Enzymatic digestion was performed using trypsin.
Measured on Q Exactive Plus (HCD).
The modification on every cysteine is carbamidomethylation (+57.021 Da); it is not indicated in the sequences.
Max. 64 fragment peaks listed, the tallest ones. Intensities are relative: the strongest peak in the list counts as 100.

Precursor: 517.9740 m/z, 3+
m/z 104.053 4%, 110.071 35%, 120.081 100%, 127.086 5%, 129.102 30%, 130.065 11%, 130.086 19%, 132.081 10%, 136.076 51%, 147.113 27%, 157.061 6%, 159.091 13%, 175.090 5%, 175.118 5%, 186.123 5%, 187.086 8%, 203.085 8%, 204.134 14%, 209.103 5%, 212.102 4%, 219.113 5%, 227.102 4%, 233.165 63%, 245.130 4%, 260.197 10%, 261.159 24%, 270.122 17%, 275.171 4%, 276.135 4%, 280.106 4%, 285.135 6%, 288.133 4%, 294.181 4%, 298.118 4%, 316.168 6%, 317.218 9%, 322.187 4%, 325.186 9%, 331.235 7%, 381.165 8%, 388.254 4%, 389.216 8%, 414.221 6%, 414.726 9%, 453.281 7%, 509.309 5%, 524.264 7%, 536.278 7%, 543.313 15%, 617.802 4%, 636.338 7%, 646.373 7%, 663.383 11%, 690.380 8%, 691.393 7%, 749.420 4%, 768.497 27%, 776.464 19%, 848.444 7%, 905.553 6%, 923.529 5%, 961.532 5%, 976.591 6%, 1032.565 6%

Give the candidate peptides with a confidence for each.
LFAMLAHPNIIALK
Confidence in the match: confident, 99%
Not ruled out: nothing close

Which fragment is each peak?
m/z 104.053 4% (immonium M), 110.071 35% (immonium H), 120.081 100% (immonium F), 127.086 5% (?), 129.102 30% (y1-H2O+), 130.065 11% (?), 130.086 19% (y1-NH3+), 132.081 10% (?), 136.076 51% (?), 147.113 27% (y1+), 157.061 6% (?), 159.091 13% (?), 175.090 5% (int. AM-CO), 175.118 5% (?), 186.123 5% (?), 187.086 8% (?), 203.085 8% (int. AM), 204.134 14% (?), 209.103 5% (int. AH), 212.102 4% (int. PN), 219.113 5% (int. FA), 227.102 4% (?), 233.165 63% (a2+), 245.130 4% (int. ML), 260.197 10% (y2+), 261.159 24% (b2+), 270.122 17% (?), 275.171 4% (?), 276.135 4% (?), 280.106 4% (?), 285.135 6% (?), 288.133 4% (?), 294.181 4% (?), 298.118 4% (?), 316.168 6% (int. AML), 317.218 9% (?), 322.187 4% (int. LAH), 325.186 9% (int. PNI), 331.235 7% (y3+), 381.165 8% (?), 388.254 4% (?), 389.216 8% (?), 414.221 6% (?), 414.726 9% (?), 453.281 7% (y8++), 509.309 5% (int. PNIIA), 524.264 7% (?), 536.278 7% (?), 543.313 15% (?), 617.802 4% (?), 636.338 7% (?), 646.373 7% (?), 663.383 11% (?), 690.380 8% (?), 691.393 7% (?), 749.420 4% (?), 768.497 27% (y7+), 776.464 19% (?), 848.444 7% (?), 905.553 6% (y8+), 923.529 5% (?), 961.532 5% (?), 976.591 6% (y9+), 1032.565 6% (?)
Probable co-eluting peptide: LFLFQIQK (2+, m/z 518.81): y2+ 275.171, y3+ 388.254, y5+ 663.383, y6+ 776.464, y7+ 923.529